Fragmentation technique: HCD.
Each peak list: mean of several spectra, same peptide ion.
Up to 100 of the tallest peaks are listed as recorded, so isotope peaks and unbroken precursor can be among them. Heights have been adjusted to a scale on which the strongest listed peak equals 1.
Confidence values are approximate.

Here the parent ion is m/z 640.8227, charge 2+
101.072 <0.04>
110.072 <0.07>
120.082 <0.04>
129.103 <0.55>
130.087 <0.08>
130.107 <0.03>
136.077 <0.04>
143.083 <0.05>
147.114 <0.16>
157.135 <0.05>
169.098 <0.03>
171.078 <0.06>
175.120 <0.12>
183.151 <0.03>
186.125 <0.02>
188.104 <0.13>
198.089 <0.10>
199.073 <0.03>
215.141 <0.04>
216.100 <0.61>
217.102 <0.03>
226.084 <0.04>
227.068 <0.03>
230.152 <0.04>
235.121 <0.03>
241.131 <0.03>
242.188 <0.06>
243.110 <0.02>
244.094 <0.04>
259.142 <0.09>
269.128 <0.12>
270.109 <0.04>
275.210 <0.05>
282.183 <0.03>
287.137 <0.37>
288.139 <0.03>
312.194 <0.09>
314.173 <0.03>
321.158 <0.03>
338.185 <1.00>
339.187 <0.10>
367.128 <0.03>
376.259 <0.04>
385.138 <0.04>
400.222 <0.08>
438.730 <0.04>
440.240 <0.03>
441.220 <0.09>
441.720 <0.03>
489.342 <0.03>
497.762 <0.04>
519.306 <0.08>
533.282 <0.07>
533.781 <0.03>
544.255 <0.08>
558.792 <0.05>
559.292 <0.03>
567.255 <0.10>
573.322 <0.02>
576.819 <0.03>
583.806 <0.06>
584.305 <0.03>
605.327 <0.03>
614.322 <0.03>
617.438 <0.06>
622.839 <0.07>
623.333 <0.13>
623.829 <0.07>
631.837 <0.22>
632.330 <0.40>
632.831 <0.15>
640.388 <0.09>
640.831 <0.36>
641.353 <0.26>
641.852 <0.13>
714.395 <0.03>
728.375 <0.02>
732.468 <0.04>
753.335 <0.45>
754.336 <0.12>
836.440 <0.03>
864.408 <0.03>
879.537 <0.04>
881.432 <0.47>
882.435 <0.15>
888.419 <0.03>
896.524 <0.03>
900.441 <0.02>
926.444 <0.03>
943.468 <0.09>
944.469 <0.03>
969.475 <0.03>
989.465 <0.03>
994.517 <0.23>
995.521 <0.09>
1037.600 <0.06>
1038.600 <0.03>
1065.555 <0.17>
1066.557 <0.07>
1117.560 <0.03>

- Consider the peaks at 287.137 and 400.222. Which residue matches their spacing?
  The two peaks differ by 113.085; this matches leucine or isoleucine (L/I), residue mass 113.084.

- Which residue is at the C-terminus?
  Residue: arginine (R).

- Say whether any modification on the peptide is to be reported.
  No reportable modification.

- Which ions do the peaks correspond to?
  175.120 is y1 +R, 338.185 is y2 +Y, 567.255 is y4 +ND, 753.335 is y5 +W, 881.432 is y6 +K, 441.220 is y6 2+, 994.517 is y7 +I, 497.762 is y7 2+, 1065.555 is y8 +A, 533.282 is y8 2+, 583.806 is y9 2+ +T, 216.100 is b2 +NT, 287.137 is b3 +A, 400.222 is b4 +I, 714.395 is b6 +KW, 943.468 is b8 +ND, 321.158 is y2-NH3, 864.408 is y6-NH3, 198.089 is b2-H2O, 199.073 is b2-NH3, 269.128 is b3-H2O, 270.109 is b3-NH3, 926.444 is b8-NH3, 188.104 is a2, 259.142 is a3, 640.831 is prec 2+, 242.188 is int(IK), 544.255 is int(KWND), 136.077 is imm. Y, 217.102 is b2 13C, 288.139 is b3 13C, 339.187 is y2 13C, 441.720 is y6 2+ 13C, 533.781 is y8 2+ 13C, 584.305 is y9 2+ 13C, 754.336 is y5 13C, 882.435 is y6 13C, 944.469 is b8 13C, 995.521 is y7 13C, 1066.557 is y8 13C

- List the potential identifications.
  1. NTAIKWNDYR 99%